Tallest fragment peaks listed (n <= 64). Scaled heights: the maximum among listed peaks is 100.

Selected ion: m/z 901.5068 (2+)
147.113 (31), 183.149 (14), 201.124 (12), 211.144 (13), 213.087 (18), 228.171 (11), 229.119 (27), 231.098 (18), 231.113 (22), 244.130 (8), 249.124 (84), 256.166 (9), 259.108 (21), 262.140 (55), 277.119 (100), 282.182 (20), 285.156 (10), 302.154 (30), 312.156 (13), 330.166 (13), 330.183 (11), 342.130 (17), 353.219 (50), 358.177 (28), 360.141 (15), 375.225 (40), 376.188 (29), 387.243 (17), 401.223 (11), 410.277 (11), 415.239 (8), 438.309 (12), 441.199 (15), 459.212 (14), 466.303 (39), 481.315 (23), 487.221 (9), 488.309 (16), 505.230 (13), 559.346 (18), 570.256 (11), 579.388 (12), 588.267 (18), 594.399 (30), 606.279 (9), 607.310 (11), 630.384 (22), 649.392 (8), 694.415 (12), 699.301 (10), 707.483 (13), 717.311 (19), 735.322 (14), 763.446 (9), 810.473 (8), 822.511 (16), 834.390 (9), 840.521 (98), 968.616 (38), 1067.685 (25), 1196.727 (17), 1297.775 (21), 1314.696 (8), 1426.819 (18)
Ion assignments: y(1) +K 147.113, y(2) +D 262.140, y(3) +L 375.225, y(4) +I 488.309, y(5) +A 559.346, y(6) +A 630.384, y(8) +PI 840.521, y(9) +K 968.616, y(10) +V 1067.685, y(11) +E 1196.727, y(12) +T 1297.775, y(12)²⁺ 649.392, y(13) +E 1426.819, y(14)²⁺ +V 763.446, b(2) +EF 277.119, b(3) +V 376.188, b(4) +E 505.230, b(5) +T 606.279, b(6) +E 735.322, b(7) +V 834.390, b(12) 1314.696, y(2)-H2O 244.130, y(8)-H2O 822.511, b(2)-H2O 259.108, b(3)-H2O 358.177, b(4)-H2O 487.221, b(5)-H2O 588.267, b(6)-H2O 717.311, a(2) 249.124, int. PI-CO 183.149, int. VE-CO 201.124, int. PI 211.144, int. ET-H2O 213.087, int. VK 228.171, int. VE 229.119, int. ET 231.098, int. IAA 256.166, int. PIA 282.182, int. VET-H2O 312.156, int. VET 330.166, int. ETE-H2O 342.130, int. PIAA 353.219, int. ETE 360.141, int. KPIA 410.277, int. VKPI 438.309, int. VETE 459.212, int. PIAAI 466.303, int. PIAAIL 579.388
ID: EFVETEVKPIAAILDK - probable, 90%
Mods: none
Precursor mass error: +6.5 ppm
Bond coverage: 13 of 15
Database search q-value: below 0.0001

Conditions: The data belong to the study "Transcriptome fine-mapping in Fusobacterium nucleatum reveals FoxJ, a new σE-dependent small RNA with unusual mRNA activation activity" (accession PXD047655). Sample species: Fusobacterium nucleatum subsp. nucleatum ATCC 23726. Sample details: strain: ATCC 23726; material: cells; genome: NZ_CP028109.1. The protease used was trypsin. For these measurements the instrument was Orbitrap Fusion and fragmentation was done by HCD.